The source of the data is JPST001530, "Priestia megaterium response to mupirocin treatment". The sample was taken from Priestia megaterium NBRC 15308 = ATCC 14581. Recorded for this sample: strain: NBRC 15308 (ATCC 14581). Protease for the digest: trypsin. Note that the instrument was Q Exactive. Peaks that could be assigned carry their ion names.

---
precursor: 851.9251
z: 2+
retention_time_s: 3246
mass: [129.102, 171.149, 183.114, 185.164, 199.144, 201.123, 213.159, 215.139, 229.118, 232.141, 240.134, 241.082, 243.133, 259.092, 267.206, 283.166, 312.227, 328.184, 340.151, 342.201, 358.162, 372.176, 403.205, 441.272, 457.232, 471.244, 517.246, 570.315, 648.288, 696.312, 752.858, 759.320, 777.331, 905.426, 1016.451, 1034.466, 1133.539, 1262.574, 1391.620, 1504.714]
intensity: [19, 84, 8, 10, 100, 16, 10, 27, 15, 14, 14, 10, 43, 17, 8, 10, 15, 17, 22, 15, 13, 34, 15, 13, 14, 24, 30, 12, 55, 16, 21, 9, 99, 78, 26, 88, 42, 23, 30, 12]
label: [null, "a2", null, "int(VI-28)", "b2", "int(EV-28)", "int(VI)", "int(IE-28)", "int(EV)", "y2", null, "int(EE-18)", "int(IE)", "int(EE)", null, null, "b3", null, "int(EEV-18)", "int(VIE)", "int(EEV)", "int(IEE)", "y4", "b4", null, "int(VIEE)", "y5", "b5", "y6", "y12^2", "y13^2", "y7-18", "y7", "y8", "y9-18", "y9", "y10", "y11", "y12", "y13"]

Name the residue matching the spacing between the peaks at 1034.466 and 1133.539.
Gap 99.073: valine (V), residue mass 99.068.

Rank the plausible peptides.
VVIEEVEKEMNGNGR, probability 0.99

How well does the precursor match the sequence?
The calculated m/z comes out at 851.9251, for an error of 0.0 ppm.

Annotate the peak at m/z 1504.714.
At m/z 1504.714: y13, corresponding to the last 13 residues (IEEVEKEMNGNGR), charge 1+.

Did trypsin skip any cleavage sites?
1 missed, following K8.

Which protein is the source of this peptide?
Phosphoglucosamine mutase (glmM, A0A0B6APV2), residues 392 to 406.